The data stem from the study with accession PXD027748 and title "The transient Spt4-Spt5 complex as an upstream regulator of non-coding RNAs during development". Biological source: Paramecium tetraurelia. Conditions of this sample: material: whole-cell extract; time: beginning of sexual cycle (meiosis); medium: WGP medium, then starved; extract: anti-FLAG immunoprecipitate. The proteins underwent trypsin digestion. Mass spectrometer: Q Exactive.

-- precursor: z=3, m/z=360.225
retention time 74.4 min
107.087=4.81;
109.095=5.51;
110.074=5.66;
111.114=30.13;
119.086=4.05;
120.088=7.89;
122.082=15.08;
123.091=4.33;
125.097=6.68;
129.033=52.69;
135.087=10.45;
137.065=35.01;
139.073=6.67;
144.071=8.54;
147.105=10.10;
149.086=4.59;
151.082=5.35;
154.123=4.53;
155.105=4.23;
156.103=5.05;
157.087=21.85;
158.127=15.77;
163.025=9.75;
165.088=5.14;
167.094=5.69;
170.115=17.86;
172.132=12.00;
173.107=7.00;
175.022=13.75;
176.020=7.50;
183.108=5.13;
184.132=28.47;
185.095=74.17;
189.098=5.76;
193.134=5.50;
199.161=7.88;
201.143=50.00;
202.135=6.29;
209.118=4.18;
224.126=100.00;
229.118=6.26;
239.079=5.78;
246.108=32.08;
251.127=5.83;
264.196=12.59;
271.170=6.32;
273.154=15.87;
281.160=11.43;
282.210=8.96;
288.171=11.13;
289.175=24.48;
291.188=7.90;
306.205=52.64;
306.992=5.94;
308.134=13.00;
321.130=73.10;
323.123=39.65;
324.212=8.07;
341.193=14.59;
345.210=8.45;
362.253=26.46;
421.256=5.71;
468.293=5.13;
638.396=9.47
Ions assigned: imm H (110.07), y4 (468.29), y6 (638.40)
Best candidate: VLDLAVHIAK, possible
Precursor neutral mass: 1077.653 Da